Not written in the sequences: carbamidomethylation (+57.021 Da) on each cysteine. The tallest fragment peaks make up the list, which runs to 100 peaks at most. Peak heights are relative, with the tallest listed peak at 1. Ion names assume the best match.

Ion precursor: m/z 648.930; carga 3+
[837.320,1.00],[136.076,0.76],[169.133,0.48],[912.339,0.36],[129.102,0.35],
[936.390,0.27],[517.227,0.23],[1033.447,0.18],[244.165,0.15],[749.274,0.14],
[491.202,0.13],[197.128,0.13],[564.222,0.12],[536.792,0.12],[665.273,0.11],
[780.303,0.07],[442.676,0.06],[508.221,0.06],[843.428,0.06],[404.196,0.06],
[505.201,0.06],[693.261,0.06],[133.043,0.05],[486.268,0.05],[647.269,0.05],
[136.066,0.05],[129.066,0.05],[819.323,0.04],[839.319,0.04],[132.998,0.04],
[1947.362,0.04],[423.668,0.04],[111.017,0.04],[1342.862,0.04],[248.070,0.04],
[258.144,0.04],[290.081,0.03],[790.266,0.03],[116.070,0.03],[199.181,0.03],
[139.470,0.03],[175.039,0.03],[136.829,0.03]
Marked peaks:
  244.165 y2
  404.196 y3
  564.222 y4
  693.261 y5
  780.303 y6
  837.320 y7
  936.390 y8
  1033.447 y9
  517.227 y9++
  248.070 b2
  505.201 b4
  749.274 b6
  912.339 b7
  129.102 y1-H2O
  508.221 y9-H2O++
  169.133 PV-CO internal
  197.128 PV internal
  258.144 KE internal
  290.081 EC internal
  133.043 imm C(cam)
  136.076 imm Y
Proposed peptide: SCKEDEYPVGSECCPK (confidence 99%)
Modifications: only the fixed ones
Formula: C78H121N21O31S3
Calculated monoisotopic mass: 1943.7700 Da
From protein: Tumor necrosis factor receptor superfamily member 14 (TNFRSF14, Q92956)
Protein positions: 41-56
Taxon: Homo sapiens

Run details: The biological material was derived from Homo sapiens. Sample details: material: urine; clinical group: healthy; extract: protein fraction (ultrafiltration retentate, digested); fraction: fraction 6; method: LC-MS/MS, Q Exactive. Fragmented using HCD.